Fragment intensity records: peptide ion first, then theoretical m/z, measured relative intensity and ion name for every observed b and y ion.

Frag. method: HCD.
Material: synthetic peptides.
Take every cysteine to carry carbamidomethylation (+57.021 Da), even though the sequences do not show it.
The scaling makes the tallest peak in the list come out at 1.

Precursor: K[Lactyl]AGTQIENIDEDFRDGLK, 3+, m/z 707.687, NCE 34
147.113|0.27 (y_1)
260.197|0.04 (y_2)
272.160|0.46 (b_2)
279.648|0.01 (b_5++)
317.218|0.28 (y_3)
329.182|0.33 (b_3)
336.190|0.01 (b_6++)
368.211|0.08 (y_6++)
400.711|0.02 (b_7++)
425.725|0.02 (y_7++)
430.230|0.08 (b_4)
432.245|0.06 (y_4)
490.246|0.06 (y_8++)
514.275|0.03 (b_9++)
547.759|0.07 (y_9++)
558.288|0.23 (b_5)
588.346|0.09 (y_5)
604.301|0.05 (y_10++)
661.323|0.08 (y_11++)
671.372|0.14 (b_6)
725.844|0.17 (y_12++)
735.415|0.60 (y_6)
782.386|0.23 (y_13++)
800.415|0.09 (b_7)
846.415|0.11 (y_14++)
850.442|0.20 (y_7)
896.939|0.05 (y_15++)
914.458|0.07 (b_8)
925.450|0.35 (y_16++)
960.969|0.20 (y_17++)
979.484|0.41 (y_8)
1094.511|1.00 (y_9)
1142.569|0.04 (b_10)
1207.595|0.29 (y_10)
1321.638|0.45 (y_11)
1450.681|0.48 (y_12)
1533.707|0.04 (b_13)
1563.765|0.15 (y_13)

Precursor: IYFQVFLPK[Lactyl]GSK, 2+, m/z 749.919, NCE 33
147.113|0.06 (y_1)
234.145|0.02 (y_2)
277.155|0.36 (b_2)
291.166|0.08 (y_3)
424.223|0.06 (b_3)
491.282|0.06 (y_4)
588.335|1.00 (y_5)
701.419|0.20 (y_6)
848.488|0.39 (y_7)
947.556|0.26 (y_8)
1075.615|0.08 (y_9)
1222.683|0.10 (y_10)

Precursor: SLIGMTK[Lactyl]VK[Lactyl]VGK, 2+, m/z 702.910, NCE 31
147.113|0.48 (y_1)
201.123|1.00 (b_2)
204.134|0.28 (y_2)
303.203|0.15 (y_3)
314.207|0.13 (b_3)
371.229|0.18 (b_4)
451.754|0.04 (b_8++)
452.279|0.07 (y_7++)
503.319|0.31 (y_4)
517.799|0.03 (y_8++)
602.387|0.27 (y_5)
602.852|0.09 (y_10++)
603.317|0.02 (b_6)
659.394|0.01 (y_11++)
802.503|0.10 (y_6)
803.433|0.01 (b_7)
903.551|0.50 (y_7)
1034.591|0.17 (y_8)
1091.613|0.63 (y_9)
1102.618|0.01 (b_9)
1204.697|0.13 (y_10)

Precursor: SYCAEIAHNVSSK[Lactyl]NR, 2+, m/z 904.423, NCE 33
175.119|0.09 (y_1)
251.103|0.10 (b_2)
289.162|0.06 (y_2)
489.278|0.03 (y_3)
507.260|0.13 (y_8++)
542.778|0.06 (y_9++)
576.310|0.10 (y_4)
599.320|0.06 (y_10++)
663.342|0.32 (y_5)
663.842|0.04 (y_11++)
699.360|0.07 (y_12++)
762.410|0.21 (y_6)
876.453|0.61 (y_7)
1013.512|0.78 (y_8)
1084.549|1.00 (y_9)
1197.633|0.38 (y_10)
1326.676|0.23 (y_11)
1397.713|0.19 (y_12)